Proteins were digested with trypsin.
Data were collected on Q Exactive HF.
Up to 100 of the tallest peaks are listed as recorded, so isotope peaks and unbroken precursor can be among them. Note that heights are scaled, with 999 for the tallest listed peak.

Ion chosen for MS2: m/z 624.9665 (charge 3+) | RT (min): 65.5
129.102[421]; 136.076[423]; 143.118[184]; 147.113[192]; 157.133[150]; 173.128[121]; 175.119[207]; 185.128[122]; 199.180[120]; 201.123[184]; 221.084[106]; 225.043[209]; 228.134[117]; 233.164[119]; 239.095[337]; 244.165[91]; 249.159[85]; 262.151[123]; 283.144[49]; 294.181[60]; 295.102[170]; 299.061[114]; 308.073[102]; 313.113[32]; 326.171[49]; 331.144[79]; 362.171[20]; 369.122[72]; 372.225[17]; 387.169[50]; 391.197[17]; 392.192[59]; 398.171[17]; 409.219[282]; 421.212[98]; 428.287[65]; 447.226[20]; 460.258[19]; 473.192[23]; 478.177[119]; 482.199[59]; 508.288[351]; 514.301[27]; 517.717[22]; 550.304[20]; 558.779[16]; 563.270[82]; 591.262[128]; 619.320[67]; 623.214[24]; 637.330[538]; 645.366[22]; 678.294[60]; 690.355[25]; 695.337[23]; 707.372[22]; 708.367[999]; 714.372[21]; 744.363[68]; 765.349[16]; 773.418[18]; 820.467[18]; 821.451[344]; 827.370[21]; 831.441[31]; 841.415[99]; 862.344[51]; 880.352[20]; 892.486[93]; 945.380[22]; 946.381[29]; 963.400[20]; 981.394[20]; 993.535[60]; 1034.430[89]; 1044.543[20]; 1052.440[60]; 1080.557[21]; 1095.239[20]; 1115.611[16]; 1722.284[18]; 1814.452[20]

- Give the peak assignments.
  175.119,y1
262.151,y2
409.219,y3
508.288,y4
637.330,y5
708.367,y6
821.451,y7
892.486,y8
993.535,y9
1080.557,y10
331.144,b3
478.177,b4
591.262,b5
678.294,b6
880.352,b8
981.394,b9
1052.440,b10
392.192,y3-NH3
619.320,y5-H2O
690.355,y6-H2O
862.344,b8-H2O
1034.430,b10-H2O
143.118,a2
563.270,a5
157.133,internal AI-CO
173.128,internal IS-CO
185.128,internal AI
201.123,internal IS
308.073,internal C[Carbamidomethyl]M[Oxidation]
447.226,internal AEVF

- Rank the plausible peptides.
  AVC[Carbamidomethyl]M[Oxidation]ISN[Deamidated]STAIAEVFSR
Match confidence: very high

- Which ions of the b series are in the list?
  b3, b4, b5, b6, b8, b9 and b10.

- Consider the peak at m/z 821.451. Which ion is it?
  m/z 821.451 is identified as y7, representing the last 7 residues (IAEVFSR), charge 1+.

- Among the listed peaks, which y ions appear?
  y1, y2, y3, y4, y5, y6, y7, y8, y9 and y10.